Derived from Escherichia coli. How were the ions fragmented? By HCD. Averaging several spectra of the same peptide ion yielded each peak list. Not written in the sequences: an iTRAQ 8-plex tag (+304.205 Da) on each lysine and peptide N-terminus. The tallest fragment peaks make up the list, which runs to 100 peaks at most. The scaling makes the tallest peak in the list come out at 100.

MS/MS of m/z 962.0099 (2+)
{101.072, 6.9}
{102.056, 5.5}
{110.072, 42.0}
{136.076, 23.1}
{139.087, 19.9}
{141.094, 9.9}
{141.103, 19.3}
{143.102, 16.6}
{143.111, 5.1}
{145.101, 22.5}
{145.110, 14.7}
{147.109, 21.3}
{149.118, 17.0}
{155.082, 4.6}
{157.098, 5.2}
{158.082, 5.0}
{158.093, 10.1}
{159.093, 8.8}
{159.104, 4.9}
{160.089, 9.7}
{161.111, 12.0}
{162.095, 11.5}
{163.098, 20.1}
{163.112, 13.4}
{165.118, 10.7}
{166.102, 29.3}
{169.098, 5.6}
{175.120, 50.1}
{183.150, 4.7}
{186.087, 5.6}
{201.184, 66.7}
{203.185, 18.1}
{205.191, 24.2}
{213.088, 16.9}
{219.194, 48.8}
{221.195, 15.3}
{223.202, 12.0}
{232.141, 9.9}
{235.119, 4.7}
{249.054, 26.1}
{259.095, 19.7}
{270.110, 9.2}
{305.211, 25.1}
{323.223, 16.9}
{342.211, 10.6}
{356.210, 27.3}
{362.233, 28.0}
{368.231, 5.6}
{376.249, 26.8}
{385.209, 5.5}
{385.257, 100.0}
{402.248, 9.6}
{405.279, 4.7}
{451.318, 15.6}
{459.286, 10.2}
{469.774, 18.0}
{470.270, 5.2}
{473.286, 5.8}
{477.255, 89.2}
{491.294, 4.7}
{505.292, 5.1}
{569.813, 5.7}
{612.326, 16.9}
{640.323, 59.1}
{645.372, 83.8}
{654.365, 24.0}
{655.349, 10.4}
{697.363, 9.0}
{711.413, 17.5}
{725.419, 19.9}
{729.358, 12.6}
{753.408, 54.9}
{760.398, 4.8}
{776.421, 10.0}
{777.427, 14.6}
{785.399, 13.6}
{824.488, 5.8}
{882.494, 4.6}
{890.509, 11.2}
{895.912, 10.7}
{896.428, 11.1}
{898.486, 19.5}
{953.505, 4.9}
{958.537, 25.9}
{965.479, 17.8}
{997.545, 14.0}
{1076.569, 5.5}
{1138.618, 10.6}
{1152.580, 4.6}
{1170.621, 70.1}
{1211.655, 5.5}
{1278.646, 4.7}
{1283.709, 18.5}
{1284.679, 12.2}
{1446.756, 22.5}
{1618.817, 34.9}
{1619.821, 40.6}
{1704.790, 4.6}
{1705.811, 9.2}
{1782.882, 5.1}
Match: GDYLPDVVDATAGLGR (99%)
PTMs: only the fixed ones; Monoisotopic mass: 1922.0052 Da; Intensity explained: 36%; From protein: Ribosomal RNA small subunit methyltransferase J (rsmJ, P68567); Order not shown by the fragments: P5-D6, A10-T11, G13-L14
Peak labels: Y immonium (136.076); y1-NH3 (158.093); y1 (175.120); y2 (232.141); whole tag (305.211); b1 (362.233); y4-NH3 (385.209); y4 (402.248); y5 (473.286); b2 (477.255); a3 (612.326); b3 (640.323); y7 (645.372); a4 (725.419); b4 (753.408); y8 (760.398); parent-NH3²⁺ (953.505); y10 (958.537); b6 (965.479); y12-H2O (1152.580); y12 (1170.621); b9 (1278.646); y13 (1283.709); y14 (1446.756)